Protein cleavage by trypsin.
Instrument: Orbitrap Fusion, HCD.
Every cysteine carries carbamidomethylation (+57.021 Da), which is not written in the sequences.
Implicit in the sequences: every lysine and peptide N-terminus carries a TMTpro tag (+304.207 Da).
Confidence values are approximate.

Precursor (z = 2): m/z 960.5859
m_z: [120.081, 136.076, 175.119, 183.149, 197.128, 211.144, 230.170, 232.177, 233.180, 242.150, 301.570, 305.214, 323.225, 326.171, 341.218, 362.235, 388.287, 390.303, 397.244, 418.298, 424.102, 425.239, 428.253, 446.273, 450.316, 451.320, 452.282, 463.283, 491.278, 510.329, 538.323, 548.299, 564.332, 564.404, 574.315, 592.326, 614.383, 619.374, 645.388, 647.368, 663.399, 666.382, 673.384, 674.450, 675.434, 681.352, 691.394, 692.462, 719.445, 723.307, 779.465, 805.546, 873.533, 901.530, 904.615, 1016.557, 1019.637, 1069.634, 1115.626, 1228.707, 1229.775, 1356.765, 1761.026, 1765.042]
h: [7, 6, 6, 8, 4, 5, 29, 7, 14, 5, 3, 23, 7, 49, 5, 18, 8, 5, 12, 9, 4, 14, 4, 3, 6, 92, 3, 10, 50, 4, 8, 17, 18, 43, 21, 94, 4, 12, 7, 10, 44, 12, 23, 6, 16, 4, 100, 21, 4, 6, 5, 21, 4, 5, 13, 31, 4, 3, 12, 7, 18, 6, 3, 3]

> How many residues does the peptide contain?
12 residues in total.

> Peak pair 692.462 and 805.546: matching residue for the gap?
Difference 113.084, in line with leucine or isoleucine (L/I) (residue mass 113.084).

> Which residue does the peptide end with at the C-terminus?
The residue is lysine (K).

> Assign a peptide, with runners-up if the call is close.
* GETVPLDVLQIK (confidence 99%)

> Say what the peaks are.
183.149  PL-CO internal
197.128  VP internal
211.144  PL internal
242.150  LQ internal
305.214  tag ion
326.171  PLD internal
341.218  VLQ internal
362.235  b1
425.239  VPLD internal
451.320  y1
463.283  a2
491.278  b2
510.329  y6++
538.323  PLDVL internal
564.332  a3
564.404  y2
574.315  b3-H2O
592.326  b3
663.399  a4
666.382  PLDVLQ internal
673.384  b4-H2O
674.450  y3-H2O
675.434  y3-NH3
691.394  b4
692.462  y3
805.546  y4
873.533  a6
901.530  b6
904.615  y5
1016.557  b7
1019.637  y6
1115.626  b8
1228.707  b9
1229.775  y8
1356.765  b10